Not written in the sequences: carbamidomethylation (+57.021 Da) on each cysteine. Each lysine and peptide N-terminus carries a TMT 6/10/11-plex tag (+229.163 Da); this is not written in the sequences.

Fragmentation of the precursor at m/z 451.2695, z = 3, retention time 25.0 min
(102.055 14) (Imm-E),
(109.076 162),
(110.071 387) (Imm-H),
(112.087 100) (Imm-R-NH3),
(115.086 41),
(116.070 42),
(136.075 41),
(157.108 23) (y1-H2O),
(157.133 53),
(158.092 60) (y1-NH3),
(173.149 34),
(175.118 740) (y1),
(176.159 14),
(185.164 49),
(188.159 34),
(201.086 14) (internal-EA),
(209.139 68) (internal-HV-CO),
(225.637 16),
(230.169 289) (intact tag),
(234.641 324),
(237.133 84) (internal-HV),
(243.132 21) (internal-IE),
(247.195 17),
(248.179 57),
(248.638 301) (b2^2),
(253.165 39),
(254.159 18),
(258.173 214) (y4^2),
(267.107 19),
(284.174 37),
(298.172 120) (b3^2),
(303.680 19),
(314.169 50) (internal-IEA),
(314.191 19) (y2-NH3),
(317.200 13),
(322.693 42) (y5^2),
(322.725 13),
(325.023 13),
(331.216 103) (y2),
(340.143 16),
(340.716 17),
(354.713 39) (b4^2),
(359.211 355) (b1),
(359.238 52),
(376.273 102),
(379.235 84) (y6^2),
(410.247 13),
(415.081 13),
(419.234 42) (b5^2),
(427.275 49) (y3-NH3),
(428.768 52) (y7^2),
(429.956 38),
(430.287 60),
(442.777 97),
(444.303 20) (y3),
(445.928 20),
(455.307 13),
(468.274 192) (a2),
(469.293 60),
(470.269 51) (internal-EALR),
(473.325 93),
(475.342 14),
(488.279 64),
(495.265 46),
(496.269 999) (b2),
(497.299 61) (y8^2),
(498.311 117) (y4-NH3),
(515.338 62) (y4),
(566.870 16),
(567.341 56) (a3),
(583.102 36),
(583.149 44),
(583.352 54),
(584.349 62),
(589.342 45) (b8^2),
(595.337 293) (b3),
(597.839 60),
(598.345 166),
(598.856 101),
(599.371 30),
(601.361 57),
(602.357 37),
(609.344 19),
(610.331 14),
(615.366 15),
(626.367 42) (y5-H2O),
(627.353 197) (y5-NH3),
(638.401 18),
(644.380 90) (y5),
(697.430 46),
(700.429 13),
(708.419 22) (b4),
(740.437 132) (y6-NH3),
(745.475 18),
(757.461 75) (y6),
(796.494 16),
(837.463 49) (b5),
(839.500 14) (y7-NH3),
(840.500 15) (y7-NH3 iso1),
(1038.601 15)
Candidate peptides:
* EHVIEALRR: 99%
Mods: only the fixed ones
Matched intensity: 69%
Bond coverage: 8 of 8

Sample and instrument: Species of origin: Mus musculus. Experimental condition: material: CD4+ T cell blasts; extract: streptavidin affinity purification; mixed: p110δ-AviTag vs control pull-down, unstimulated vs TCR-stimulated. The protease used was trypsin. Which instrument and fragmentation? Q Exactive Plus and HCD.